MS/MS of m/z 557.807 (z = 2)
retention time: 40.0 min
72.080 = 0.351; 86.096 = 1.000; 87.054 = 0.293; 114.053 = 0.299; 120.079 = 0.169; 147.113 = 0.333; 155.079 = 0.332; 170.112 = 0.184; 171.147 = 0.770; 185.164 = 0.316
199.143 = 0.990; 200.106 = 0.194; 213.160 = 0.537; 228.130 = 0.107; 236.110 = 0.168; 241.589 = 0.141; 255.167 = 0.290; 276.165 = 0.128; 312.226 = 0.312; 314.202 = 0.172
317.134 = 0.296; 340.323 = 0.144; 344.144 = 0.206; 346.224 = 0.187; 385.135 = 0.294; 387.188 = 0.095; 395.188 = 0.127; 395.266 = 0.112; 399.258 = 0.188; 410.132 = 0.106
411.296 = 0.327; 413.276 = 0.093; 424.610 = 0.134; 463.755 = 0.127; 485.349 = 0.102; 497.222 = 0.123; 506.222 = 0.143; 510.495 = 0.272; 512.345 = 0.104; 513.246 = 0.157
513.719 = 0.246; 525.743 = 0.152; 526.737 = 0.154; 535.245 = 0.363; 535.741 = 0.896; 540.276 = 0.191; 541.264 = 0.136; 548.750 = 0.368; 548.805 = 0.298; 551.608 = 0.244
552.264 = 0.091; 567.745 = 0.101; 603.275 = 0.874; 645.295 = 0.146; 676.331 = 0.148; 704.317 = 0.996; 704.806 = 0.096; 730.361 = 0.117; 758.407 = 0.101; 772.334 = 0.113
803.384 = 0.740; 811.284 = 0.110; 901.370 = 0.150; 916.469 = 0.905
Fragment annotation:
y4 506.222
y5 +P 603.275
y6 +T 704.317
y7 +V 803.384
y8 +I 916.469
b2 +VV 199.143
b3 +I 312.226
b4 +V 411.296
b5 +T 512.345
y6-NH3++ 344.144
a2 171.147
precursor-H2O++ 548.805
internal VI-CO 185.164
internal VI 213.160
internal VIVT 413.276
imm(V) 72.080
imm(L/I) 86.096
Proposed sequence: VVIVTPDESR - almost certain
Modifications: none | Molecular formula: C48H83N13O17 | Intensity explained: 49% | Protein's organism: Haloferax mediterranei | Neutral mass: 1113.599 Da

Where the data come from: The specimen is from Haloferax mediterranei ATCC 33500. Experimental condition: strain: R-4 (ATCC 33500); material: membrane fraction (detergent micelles); genotype: wild type; treatment: anaerobic with 50 mM nitrate (denitrifying); time: 6 days anaerobic incubation; medium: 20% salt water with 0.5% yeast extract; extract: Triton X-100 solubilised membrane proteins; method: reversed-phase peptide LC, positive ESI QTOF, Auto MS/MS. Enzymatic digestion was performed using trypsin. Method used for fragmentation: CID.